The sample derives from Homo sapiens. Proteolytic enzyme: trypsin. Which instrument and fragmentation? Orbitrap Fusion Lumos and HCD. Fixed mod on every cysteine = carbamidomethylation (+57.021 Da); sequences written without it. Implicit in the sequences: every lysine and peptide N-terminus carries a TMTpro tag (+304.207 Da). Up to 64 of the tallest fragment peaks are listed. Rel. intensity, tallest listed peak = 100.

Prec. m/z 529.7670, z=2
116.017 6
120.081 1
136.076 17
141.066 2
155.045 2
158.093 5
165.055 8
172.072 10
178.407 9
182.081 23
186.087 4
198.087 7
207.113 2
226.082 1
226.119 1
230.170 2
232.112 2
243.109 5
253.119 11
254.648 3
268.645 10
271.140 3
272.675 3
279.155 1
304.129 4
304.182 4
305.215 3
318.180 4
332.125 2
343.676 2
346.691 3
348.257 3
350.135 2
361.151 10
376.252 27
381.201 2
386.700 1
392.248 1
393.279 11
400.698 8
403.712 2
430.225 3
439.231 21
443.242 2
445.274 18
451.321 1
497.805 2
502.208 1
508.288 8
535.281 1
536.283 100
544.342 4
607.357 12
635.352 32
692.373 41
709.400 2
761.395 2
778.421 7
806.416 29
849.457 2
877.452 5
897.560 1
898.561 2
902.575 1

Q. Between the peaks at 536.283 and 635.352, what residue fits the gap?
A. The gap is 99.069, which matches valine (V), residue mass 99.068.

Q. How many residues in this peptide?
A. Peptide length = 7 residues.

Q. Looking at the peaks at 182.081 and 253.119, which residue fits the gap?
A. Gap: 71.038 | Match: alanine (A) | Residue mass: 71.037

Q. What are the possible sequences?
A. {"ACVGNAY": "99%"}

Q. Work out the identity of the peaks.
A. 136.076 [imm. Y], 158.093 [internal NA-CO], 172.072 [internal GN], 182.081 [y1], 186.087 [internal NA], 243.109 [internal GNA], 253.119 [y2], 271.140 [internal VGN], 305.215 [intact tag], 348.257 [a1], 350.135 [y3-NH3], 376.252 [b1], 508.288 [a2], 536.283 [b2], 607.357 [a3], 635.352 [b3], 692.373 [b4], 778.421 [a5], 806.416 [b5], 849.457 [a6], 877.452 [b6]